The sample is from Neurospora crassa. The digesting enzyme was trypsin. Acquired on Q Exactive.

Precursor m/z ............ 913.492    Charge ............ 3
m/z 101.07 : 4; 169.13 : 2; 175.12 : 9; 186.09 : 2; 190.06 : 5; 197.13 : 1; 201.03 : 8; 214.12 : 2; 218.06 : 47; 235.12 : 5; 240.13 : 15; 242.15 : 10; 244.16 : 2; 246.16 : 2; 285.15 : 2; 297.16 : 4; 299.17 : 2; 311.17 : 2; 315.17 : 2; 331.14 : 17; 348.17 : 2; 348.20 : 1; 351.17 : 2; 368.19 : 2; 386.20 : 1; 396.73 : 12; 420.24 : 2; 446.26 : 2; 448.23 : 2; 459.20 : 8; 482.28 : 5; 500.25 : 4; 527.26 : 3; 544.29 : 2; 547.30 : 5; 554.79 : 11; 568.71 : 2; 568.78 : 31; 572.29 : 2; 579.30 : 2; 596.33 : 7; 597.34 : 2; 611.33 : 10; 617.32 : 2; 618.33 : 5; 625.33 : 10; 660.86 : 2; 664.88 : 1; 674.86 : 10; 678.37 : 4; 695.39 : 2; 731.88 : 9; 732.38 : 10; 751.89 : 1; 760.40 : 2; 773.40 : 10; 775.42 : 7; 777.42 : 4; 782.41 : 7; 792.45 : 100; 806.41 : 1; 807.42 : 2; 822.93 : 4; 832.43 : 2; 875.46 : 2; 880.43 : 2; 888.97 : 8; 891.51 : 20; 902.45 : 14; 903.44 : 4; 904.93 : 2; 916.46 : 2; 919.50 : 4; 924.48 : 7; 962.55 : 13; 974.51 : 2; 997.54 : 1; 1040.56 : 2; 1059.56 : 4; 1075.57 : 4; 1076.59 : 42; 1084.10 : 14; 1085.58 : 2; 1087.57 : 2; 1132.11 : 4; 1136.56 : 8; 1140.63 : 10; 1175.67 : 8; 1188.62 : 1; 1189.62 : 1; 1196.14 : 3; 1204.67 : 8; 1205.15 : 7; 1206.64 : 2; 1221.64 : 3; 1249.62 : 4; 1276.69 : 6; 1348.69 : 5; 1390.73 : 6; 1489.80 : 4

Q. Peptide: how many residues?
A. Peptide length = 25 residues.

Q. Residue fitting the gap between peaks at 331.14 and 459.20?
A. Observed 128.06, residue mass 128.06, matched to glutamine (Q).

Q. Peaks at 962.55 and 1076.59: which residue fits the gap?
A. The spacing of 114.04 matches asparagine (N), whose residue mass is 114.04.

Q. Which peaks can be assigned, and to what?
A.
- 175.12: y_1
- 246.16: y_2
- 482.28: y_4
- 596.33: y_5
- 695.39: y_6
- 348.20: y_6^2+
- 792.45: y_7
- 396.73: y_7^2+
- 891.51: y_8
- 446.26: y_8^2+
- 962.55: y_9
- 1076.59: y_10
- 1175.67: y_11
- 1276.69: y_12
- 1390.73: y_13
- 1489.80: y_14
- 1040.56: y_19^2+
- 1084.10: y_20^2+
- 1140.63: y_21^2+
- 1204.67: y_22^2+
- 218.06: b_2
- 331.14: b_3
- 459.20: b_4
- 572.29: b_5
- 902.45: b_8
- 500.25: b_9^2+
- 1136.56: b_10
- 568.78: b_10^2+
- 1249.62: b_11
- 625.33: b_11^2+
- 1348.69: b_12
- 674.86: b_12^2+
- 731.88: b_13^2+
- 782.41: b_14^2+
- 888.97: b_16^2+
- 924.48: b_17^2+
- 579.30: y_5-NH3
- 678.37: y_6-NH3
- 775.42: y_7-NH3
- 1059.56: y_10-NH3
- 1075.57: y_20-NH3^2+
- 1132.11: y_21-NH3^2+
- 1196.14: y_22-NH3^2+
- 773.40: b_14-H2O^2+
- 822.93: b_15-H2O^2+
- 880.43: b_16-NH3^2+
- 1188.62: b_22-H2O^2+
- 190.06: a_2
- 544.29: a_5
- 169.13: int(VP-CO)
- 186.09: int(NA)
- 197.13: int(VP)
- 214.12: int(VN)
- 235.12: int(PH)
- 242.15: int(IQ)
- 285.15: int(VNA)
- 297.16: int(VNT-H2O)
- 311.17: int(PVN)
- 315.17: int(VNT)
- 351.17: int(VNH)
- 386.20: int(TVNA)
- 448.23: int(PVNH)
- 547.30: int(PVNHV)
- 618.33: int(PVNHVA)
- 101.07: imm Q
- 732.38: b_13^2+ isotope

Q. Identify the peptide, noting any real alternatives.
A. GC[Carbamidomethyl]IQISSRPHIVNTVNAVPVNHVAR (99%)

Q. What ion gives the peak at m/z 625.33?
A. The signal at m/z 625.33 corresponds to b_11^2+, namely the first 11 residues (GCIQISSRPHI), charge 2+.

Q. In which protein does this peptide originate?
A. Alpha-aminoadipate reductase (lys-3, Q1K933), residues 981 to 1005.